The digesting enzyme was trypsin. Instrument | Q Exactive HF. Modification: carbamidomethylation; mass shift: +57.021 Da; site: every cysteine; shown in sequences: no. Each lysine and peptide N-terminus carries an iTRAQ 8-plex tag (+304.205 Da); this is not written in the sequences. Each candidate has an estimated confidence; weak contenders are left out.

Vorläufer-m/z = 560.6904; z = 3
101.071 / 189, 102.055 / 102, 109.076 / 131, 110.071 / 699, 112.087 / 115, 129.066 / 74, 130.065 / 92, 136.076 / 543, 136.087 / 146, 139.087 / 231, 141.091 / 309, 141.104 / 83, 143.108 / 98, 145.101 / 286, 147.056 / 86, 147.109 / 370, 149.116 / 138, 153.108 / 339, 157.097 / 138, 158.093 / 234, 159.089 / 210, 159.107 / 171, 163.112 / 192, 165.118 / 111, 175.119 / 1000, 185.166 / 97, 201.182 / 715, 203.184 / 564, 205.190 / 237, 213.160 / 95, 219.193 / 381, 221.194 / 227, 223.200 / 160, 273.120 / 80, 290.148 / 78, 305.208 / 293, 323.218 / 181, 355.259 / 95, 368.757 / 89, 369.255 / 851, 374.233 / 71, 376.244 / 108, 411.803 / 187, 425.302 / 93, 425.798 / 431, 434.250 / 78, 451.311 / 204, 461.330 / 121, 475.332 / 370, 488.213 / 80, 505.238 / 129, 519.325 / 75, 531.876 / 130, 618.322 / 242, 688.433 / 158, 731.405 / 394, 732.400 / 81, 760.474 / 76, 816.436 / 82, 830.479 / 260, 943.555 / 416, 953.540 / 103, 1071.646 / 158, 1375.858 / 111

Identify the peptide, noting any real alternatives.
KLVILSQDR
Probability correct: 0.99

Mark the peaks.
imm Q	101.071
imm R-NH3	112.087
y1-NH3	158.093
y1	175.119
y2-NH3	273.120
y2	290.148
b1++	369.255
b2++	425.798
b3++	475.332
y4-NH3	488.213
y4	505.238
b4++	531.876
y5	618.322
y6	731.405
y7	830.479
y8	943.555